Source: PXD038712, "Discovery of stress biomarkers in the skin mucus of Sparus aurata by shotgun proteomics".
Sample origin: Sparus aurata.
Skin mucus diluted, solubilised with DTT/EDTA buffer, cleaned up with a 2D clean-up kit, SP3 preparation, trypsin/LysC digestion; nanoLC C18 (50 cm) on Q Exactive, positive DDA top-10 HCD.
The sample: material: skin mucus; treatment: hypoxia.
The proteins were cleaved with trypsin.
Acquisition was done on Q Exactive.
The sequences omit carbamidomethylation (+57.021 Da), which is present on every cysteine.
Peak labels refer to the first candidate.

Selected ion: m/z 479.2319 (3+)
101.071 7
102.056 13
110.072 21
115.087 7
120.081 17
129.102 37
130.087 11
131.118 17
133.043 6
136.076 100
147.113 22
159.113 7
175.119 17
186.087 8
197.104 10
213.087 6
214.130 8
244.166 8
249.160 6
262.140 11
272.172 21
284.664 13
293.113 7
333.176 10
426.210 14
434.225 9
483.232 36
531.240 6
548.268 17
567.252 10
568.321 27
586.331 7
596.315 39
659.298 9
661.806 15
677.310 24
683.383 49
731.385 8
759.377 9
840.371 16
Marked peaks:
* 147.113 = y1 +K
* 262.140 = y2 +D
* 333.176 = y3 +A
* 434.225 = y4 +T
* 548.268 = y5 +N
* 677.310 = y6 +E
* 840.371 = y7 +Y
* 214.130 = b2 +GR
* 426.210 = b4 +PD
* 483.232 = b5 +G
* 596.315 = b6 +L
* 759.377 = b7 +Y
* 129.102 = y1-H2O
* 130.087 = y1-NH3
* 531.240 = y5-NH3
* 659.298 = y6-H2O
* 197.104 = b2-NH3
* 568.321 = a6
* 731.385 = a7
* 213.087 = int PD
* 293.113 = int YE
* 102.056 = Imm-E
* 136.076 = Imm-Y
Proposed peptides:
1. GRPDGLYENTADK | very high
PTMs: none | Elemental formula: C60H94N18O23 | Theoretical neutral mass: 1434.6739 Da | Precursor error: -0.0 ppm | Share of listed intensity explained: 66% | Backbone bonds with an ion: 10 of 12 | Protein match: chitinase (LOC115583589, A0A671V8G3) | Position in protein: 409-421 | Taxon: Sparus aurata | Residues whose order the peaks leave open: G1-R2, P3-D4